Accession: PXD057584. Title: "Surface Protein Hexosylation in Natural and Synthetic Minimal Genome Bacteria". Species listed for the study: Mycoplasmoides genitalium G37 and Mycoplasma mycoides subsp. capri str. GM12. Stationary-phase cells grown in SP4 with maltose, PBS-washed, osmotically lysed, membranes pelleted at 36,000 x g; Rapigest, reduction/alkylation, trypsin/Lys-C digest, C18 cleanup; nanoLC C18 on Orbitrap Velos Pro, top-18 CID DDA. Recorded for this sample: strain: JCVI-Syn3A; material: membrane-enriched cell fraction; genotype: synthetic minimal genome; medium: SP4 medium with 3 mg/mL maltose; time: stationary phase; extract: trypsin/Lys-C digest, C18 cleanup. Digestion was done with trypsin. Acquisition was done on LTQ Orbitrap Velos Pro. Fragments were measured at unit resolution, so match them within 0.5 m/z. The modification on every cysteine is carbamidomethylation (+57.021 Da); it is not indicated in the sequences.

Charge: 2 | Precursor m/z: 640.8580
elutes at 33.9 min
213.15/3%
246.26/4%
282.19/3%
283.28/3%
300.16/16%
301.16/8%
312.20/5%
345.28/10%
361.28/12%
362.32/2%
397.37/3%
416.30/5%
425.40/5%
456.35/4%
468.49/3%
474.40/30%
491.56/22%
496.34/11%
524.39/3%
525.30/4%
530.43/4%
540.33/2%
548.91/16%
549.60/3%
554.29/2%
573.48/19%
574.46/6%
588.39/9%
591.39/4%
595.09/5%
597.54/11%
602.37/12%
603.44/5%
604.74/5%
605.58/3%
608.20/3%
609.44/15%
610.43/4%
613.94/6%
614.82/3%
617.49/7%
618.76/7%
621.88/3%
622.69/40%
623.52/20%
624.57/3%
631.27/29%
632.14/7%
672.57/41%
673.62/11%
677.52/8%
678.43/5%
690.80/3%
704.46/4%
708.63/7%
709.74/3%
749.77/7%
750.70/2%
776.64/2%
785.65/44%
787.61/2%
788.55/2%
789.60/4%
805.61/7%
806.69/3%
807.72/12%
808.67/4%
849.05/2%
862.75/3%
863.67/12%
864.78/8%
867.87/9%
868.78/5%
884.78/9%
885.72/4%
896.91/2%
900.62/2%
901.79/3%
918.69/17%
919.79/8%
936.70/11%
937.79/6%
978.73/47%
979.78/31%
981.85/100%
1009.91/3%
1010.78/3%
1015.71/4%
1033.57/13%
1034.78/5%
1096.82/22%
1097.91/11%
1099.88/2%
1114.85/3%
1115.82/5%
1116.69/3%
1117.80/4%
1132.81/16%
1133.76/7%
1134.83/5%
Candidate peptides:
* SPDPVIVVEPTK [confident, 99%]
Modified residues: none | Molecular formula: C58H97N13O19 | Monoisotopic mass: 1279.7024 Da | Mass error: -0.7 ppm | Intensity explained: 52% | Source protein: Pyruvate dehydrogenase E1 component subunit beta (pdhB, A0AAE2EIP0) | Measured neutral mass: 1279.701 Da | Residues the ladder does not order: T11-K12
Assigned peaks:
282.19,b3-H2O
300.16,b3
345.28,y3
397.37,b4
456.35,y4-H2O
468.49,a5
474.40,y4
491.56,y9++
496.34,b5
548.91,y10++
573.48,y5
574.46,y5 M+1
591.39,b6-H2O
597.54,y11++
609.44,b6
610.43,b6 M+1
672.57,y6
673.62,y6 M+1
708.63,b7
709.74,b7 M+1
785.65,y7
789.60,b8-H2O
807.72,b8
808.67,b8 M+1
884.78,y8
885.72,y8 M+1
918.69,b9-H2O
919.79,b9-H2O M+1
936.70,b9
937.79,b9 M+1
981.85,y9
1015.71,b10-H2O
1033.57,b10
1096.82,y10
1097.91,y10 M+1